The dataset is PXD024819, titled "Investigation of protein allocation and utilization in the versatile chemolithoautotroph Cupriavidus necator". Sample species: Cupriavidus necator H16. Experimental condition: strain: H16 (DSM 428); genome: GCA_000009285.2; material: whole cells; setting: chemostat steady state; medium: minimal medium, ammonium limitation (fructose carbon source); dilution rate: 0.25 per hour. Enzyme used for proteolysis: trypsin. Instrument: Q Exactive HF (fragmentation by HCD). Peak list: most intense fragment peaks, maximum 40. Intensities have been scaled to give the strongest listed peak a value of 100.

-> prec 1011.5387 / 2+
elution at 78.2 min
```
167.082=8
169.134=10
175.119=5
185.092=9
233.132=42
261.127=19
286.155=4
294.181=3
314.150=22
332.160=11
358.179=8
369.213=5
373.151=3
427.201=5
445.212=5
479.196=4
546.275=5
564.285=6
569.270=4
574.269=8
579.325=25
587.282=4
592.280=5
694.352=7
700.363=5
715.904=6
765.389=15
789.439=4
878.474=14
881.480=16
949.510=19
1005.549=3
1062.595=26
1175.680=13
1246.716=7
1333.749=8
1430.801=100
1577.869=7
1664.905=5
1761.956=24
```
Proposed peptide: M[Oxidation]LPSFPSAILALADGTVFR
Certainty: near certain
Could also be: n/a
Calculated mass: 2021.0656 Da; Matched intensity: 93%; Bonds covered: 14 of 18; Residues the ladder does not order: M1-L2, G15-F18
Annotation:
PS-H2O internal 167.082
y1+ 175.119
PS internal 185.092
a2+ 233.132
b2+ 261.127
b3-CH4SO+ 294.181
PSF-H2O internal 314.150
PSF internal 332.160
b3+ 358.179
PSAI internal 369.213
b4-H2O+ 427.201
b4+ 445.212
a5+ 564.285
b5-H2O+ 574.269
y5+ 579.325
PSFPSA internal 587.282
b5+ 592.280
y6+ 694.352
y14++ 715.904
y7+ 765.389
y15++ 789.439
y8+ 878.474
y17++ 881.480
y9+ 949.510
y10+ 1062.595
y11+ 1175.680
y12+ 1246.716
y13+ 1333.749
y14+ 1430.801
y15+ 1577.869
y16+ 1664.905
y17+ 1761.956